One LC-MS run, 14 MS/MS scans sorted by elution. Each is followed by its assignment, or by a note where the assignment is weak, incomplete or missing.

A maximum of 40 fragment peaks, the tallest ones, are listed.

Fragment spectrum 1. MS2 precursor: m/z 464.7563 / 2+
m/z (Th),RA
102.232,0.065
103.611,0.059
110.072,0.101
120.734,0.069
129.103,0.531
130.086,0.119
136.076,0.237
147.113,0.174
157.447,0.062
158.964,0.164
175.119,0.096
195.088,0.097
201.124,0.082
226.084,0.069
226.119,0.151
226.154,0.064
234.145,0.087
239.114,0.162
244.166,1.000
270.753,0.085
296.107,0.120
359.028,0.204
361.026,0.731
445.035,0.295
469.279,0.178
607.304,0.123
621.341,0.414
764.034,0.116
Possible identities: unidentified
Measured neutral mass: 927.498 Da

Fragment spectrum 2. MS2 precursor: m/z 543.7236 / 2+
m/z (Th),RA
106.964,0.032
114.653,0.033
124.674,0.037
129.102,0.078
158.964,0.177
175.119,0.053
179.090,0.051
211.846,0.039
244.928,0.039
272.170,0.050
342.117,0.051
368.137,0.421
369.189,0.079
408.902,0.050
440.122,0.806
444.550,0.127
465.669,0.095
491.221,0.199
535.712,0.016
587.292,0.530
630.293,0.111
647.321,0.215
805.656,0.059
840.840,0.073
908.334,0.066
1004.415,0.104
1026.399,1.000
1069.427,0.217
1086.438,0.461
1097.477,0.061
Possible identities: unknown
Measured neutral mass: 1085.433 Da

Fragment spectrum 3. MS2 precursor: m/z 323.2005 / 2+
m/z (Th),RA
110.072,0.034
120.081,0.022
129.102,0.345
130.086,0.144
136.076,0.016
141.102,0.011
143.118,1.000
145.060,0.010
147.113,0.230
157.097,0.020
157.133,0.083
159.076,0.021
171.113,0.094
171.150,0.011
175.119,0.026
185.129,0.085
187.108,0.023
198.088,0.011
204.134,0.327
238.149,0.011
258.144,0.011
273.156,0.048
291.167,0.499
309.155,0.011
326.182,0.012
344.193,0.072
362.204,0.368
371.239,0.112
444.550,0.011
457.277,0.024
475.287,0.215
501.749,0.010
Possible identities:
#1 GIIASGK | high
Modifications: none
Calculated monoisotopic mass: 644.3857 Da
Matched intensity: 92%
Measured neutral mass: 644.386 Da
Peak identities: 147.11 is y1; 204.13 is y2; 291.17 is y3; 362.20 is y4; 475.29 is y5; 238.15 is y5²⁺; 171.11 is b2; 129.10 is y1-H2O; 130.09 is y1-NH3; 187.11 is y2-NH3; 273.16 is y3-H2O; 344.19 is y4-H2O; 457.28 is y5-H2O; 143.12 is a2; 145.06 is internal SG; 157.13 is internal IA-CO; 159.08 is internal AS; 185.13 is internal IA

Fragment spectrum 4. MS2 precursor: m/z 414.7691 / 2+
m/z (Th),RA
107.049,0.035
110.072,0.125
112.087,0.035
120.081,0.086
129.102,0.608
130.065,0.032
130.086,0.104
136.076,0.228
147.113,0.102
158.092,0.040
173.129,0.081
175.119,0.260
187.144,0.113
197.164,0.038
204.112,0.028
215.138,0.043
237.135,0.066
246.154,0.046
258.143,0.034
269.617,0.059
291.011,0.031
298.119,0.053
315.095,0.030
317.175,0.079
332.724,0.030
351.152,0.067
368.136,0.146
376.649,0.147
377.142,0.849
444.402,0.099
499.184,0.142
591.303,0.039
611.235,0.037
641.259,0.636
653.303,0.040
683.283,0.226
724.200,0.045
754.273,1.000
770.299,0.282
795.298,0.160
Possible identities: none found
Measured neutral mass: 827.524 Da

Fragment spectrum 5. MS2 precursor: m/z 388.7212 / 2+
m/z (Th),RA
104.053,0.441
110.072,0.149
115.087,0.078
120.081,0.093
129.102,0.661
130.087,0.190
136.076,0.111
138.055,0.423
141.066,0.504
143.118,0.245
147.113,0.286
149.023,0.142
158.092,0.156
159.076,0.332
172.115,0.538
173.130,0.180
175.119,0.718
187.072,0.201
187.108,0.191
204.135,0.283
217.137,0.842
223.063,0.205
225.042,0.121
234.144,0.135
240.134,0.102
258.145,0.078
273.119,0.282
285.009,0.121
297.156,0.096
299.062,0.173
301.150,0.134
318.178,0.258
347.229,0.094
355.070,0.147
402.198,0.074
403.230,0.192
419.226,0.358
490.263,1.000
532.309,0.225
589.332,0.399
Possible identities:
#1 MIITNGK | high
Modifications: none
Calculated monoisotopic mass: 775.4262 Da
Matched intensity: 39%
Protein match: Aminohydrolase SsnA (ssnA, A0A0B7GW06)
Measured neutral mass: 775.428 Da
Peak identities: 147.11 is y1; 204.14 is y2; 318.18 is y3; 419.23 is y4; 532.31 is y5; 129.10 is y1-H2O; 130.09 is y1-NH3; 187.11 is y2-NH3; 301.15 is y3-NH3; 402.20 is y4-NH3; 258.15 is y5-NH3²⁺; 217.14 is a2; 273.12 is internal TNG; 104.05 is immonium M

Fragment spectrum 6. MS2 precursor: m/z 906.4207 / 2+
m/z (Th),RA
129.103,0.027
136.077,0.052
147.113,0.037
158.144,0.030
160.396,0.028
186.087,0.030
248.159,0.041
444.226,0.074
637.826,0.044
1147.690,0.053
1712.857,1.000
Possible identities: not identified
Measured neutral mass: 1810.827 Da

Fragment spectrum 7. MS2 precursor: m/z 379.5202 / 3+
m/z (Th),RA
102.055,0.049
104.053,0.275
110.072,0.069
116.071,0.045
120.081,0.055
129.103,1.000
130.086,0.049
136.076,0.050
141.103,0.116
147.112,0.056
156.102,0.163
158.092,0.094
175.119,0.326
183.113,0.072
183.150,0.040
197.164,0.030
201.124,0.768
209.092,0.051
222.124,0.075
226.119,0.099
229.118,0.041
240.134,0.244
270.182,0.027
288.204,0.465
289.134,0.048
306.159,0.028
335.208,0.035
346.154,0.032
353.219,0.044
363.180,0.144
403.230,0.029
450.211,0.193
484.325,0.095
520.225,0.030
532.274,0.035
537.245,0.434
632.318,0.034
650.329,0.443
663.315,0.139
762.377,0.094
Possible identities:
#1 MDKVMEDIR | very high
Modifications: none
Calculated monoisotopic mass: 1135.5366 Da
Matched intensity: 25%
Protein match: Efflux ABC transporter, permease protein (FUT82_12180, A0A0B7GW77)
Measured neutral mass: 1135.539 Da
Peak identities: 175.12 is y1; 288.20 is y2; 403.23 is y3; 532.27 is y4; 663.32 is y5; 762.38 is y6; 158.09 is y1-NH3; 102.06 is immonium E; 104.05 is immonium M
Probably mixed in: DIEKLSSGMR/3 at m/z 379.20, with 229.12 is b2; 306.16 is y2; 363.18 is y3; 450.21 is y4; 537.25 is y5; 650.33 is y6

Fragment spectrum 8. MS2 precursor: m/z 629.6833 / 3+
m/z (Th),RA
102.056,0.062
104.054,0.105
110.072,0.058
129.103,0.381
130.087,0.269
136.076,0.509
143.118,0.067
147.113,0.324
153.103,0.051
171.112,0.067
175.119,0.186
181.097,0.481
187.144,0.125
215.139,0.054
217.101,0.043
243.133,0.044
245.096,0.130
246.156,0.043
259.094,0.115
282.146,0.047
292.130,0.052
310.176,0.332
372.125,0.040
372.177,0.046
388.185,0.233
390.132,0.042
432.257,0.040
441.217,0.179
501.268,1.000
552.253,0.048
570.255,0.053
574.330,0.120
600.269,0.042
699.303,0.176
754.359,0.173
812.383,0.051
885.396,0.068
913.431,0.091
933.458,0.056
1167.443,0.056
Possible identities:
#1 TIKQLNGSIETQAASVAR | moderate
Measured neutral mass: 1886.028 Da
Peak identities: 175.12 is y1; 246.16 is y2; 432.26 is y4; 574.33 is y6; 215.14 is b2; 187.14 is a2; 102.06 is immonium E
Probably mixed in: M(ox)PTTIEEMYK/2 at m/z 629.79, with 147.11 is y1; 245.10 is b2; 310.18 is y2; 441.22 is y3; 699.30 is y5; 812.38 is y6; 913.43 is y7

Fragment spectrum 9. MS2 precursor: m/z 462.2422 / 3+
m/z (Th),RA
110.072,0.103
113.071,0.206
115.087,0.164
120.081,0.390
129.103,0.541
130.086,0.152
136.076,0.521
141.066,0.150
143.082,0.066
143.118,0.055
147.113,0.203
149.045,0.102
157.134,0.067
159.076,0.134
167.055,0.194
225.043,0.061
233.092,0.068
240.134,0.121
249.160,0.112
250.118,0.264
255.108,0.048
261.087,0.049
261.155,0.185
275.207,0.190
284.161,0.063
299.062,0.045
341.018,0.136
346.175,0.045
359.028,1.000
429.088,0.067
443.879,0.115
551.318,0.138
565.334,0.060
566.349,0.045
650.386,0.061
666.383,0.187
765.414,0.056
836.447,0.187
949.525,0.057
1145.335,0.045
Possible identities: not identified
Measured neutral mass: 1383.705 Da

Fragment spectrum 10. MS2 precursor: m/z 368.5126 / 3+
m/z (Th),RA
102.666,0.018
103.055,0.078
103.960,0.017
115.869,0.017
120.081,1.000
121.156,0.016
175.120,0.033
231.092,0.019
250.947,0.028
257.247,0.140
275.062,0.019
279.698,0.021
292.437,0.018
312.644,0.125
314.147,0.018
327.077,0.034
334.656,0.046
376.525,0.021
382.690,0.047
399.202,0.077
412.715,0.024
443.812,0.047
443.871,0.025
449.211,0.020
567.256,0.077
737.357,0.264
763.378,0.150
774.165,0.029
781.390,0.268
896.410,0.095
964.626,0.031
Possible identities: no confident match
Measured neutral mass: 1102.516 Da

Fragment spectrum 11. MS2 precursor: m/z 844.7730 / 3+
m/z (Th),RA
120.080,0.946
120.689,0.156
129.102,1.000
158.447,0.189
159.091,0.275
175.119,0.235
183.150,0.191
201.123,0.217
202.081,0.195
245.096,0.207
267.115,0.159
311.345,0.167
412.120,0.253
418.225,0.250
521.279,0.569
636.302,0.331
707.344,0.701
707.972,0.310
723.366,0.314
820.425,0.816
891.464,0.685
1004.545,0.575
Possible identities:
#1 GLKVDIDLSIDDPM(ox)LALADQFAR | high
Modifications: oxidation on M14
Calculated monoisotopic mass: 2531.2941 Da
Matched intensity: 58%
Protein match: (R)-2-hydroxyglutaryl-CoA dehydratase subunit beta (hgdB, A0A0B7GRP3)
Measured neutral mass: 2531.297 Da
Peak identities: 175.12 is y1; 521.28 is y4; 636.30 is y5; 707.34 is y6; 820.43 is y7; 891.46 is y8; 1004.55 is y9; 201.12 is internal LS; 120.08 is immonium F

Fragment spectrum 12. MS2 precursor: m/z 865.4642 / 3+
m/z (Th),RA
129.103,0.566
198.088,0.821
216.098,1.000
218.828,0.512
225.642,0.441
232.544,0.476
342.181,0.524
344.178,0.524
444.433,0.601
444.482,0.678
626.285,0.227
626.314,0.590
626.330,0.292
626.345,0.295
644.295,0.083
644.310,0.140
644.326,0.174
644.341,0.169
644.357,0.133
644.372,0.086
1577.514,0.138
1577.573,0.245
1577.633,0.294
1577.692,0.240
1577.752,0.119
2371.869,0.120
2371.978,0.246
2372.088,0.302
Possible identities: no reliable match
Measured neutral mass: 2593.371 Da

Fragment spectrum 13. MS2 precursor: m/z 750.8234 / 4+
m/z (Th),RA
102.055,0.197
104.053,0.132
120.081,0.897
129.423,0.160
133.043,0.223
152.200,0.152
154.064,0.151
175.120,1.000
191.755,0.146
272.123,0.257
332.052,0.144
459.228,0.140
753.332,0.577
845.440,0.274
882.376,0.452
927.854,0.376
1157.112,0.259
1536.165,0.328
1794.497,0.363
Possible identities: no peptide assigned
Measured neutral mass: 2999.264 Da

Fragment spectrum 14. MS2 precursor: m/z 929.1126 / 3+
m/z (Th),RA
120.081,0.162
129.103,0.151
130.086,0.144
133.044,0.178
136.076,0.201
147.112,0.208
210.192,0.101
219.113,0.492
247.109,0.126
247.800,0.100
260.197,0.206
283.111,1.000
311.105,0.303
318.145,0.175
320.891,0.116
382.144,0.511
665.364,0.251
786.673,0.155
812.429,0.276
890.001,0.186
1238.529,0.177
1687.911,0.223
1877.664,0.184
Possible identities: no confident match
Measured neutral mass: 2784.316 Da

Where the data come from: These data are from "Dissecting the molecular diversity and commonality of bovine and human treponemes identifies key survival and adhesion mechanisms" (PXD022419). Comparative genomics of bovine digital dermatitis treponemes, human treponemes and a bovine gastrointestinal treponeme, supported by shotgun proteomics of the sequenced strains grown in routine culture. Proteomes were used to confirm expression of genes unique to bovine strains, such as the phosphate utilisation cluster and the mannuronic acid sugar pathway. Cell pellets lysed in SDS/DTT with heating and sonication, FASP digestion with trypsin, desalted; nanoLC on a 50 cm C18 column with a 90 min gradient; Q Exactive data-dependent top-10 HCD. The sample: material: cell pellet. The proteins underwent trypsin digestion. Acquired on Q Exactive.